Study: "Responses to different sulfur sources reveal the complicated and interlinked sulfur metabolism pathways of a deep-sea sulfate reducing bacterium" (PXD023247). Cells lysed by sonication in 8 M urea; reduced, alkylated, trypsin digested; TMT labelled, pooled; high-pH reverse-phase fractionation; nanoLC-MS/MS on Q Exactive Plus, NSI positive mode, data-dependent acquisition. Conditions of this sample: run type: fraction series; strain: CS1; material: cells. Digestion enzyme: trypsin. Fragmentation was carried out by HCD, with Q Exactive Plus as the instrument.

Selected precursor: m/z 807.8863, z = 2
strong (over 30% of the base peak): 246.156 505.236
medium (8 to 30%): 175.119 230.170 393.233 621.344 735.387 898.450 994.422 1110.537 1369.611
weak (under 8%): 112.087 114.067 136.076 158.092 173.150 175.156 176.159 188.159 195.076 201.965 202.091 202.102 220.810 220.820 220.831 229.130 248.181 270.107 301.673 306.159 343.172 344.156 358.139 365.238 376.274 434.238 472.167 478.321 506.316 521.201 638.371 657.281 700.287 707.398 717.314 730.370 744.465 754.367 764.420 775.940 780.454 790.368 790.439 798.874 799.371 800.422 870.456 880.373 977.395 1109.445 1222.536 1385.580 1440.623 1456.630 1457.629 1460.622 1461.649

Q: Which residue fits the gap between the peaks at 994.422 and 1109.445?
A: The residue mass of aspartate (D) is 115.027, which matches the gap of 115.023.

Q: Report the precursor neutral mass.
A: Take the m/z, subtract 1.00728, multiply what remains by 2, and you get 1613.758 Da.

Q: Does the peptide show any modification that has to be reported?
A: Affirmative: a TMT 6/10/11-plex tag on the N-terminus.

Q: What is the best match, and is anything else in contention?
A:
- (tmt)-YLDNYPDGSDAR, 0.99

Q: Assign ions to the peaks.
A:
  175.119 y1
  246.156 y2
  505.236 y5
  717.314 y7
  880.373 y8
  994.422 y9
  1109.445 y10
  1222.536 y11
  393.233 b1
  506.316 b2
  621.344 b3
  735.387 b4
  898.450 b5
  1110.537 b7
  1369.611 b10
  158.092 y1-NH3
  229.130 y2-NH3
  343.172 y3-H2O
  344.156 y3-NH3
  700.287 y7-NH3
  977.395 y9-NH3
  365.238 a1
  478.321 a2
  870.456 a5
  798.874 parent-H2O 2+
  799.371 parent-NH3 2+
  270.107 int. PDG
  472.167 int. PDGSD
  112.087 R-NH3 immonium
  136.076 Y immonium
  230.170 tag ion

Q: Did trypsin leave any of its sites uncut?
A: The peptide contains none.